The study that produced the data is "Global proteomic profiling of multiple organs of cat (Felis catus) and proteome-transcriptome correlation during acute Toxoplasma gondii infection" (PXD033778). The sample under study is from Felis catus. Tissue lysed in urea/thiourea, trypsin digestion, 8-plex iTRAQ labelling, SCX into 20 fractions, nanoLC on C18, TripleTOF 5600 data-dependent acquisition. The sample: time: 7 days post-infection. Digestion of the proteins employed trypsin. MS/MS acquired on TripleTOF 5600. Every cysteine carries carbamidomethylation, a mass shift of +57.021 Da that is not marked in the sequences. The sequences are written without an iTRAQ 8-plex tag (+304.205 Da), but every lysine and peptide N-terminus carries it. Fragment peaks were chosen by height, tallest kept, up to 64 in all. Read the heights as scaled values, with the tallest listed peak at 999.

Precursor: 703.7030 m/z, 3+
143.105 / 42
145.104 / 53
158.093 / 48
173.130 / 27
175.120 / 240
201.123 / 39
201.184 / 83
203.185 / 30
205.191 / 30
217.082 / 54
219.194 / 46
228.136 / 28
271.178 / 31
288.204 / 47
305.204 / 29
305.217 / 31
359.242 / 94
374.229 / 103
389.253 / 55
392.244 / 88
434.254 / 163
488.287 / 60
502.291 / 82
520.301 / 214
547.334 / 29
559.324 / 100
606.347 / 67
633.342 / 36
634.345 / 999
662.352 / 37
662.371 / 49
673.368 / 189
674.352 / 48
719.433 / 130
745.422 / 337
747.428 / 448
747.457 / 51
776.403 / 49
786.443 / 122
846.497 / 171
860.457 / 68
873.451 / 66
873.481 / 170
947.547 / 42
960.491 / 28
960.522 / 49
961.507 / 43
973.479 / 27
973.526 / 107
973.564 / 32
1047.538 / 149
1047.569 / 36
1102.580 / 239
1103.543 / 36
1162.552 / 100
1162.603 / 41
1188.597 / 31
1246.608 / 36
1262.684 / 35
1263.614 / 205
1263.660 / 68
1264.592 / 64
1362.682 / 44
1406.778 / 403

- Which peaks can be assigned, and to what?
  y1 +R 175.12
y2 +I 288.20
y3 +A 359.24
y4 +E 488.29
y5 +A 559.32
y6 +N 673.37
y7 +L 786.44
y8 +S 873.48
y9 +S 960.52
y10 +S 1047.54
y11 +D 1162.55
y12 +T 1263.61
y13 +V 1362.68
b1 +S 392.24
b2 +Q 520.30
b3 +N 634.35
b4 +I 747.43
b5 +V 846.50
b6 +T 947.55
y1-17 158.09
y2-17 271.18
y12-17 1246.61
b2-18 502.29
a3 606.35
a4 719.43
internal VT-28 173.13
internal VT 201.12
internal TD 217.08

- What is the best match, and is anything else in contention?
  #1 SQNIVTDSSSLNAEAIR | confident, 99%

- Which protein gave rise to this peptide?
  Spectrin beta chain (SPTBN1, A0ABI7VQT8), residues 1550 to 1566.

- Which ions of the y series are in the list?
  y1, y2, y3, y4, y5, y6, y7, y8, y9, y10, y11, y12 and y13.

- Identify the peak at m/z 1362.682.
  m/z 1362.682, ion y13, the last 13 residues (VTDSSSLNAEAIR), charge 1+.

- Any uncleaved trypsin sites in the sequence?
  Count: 0.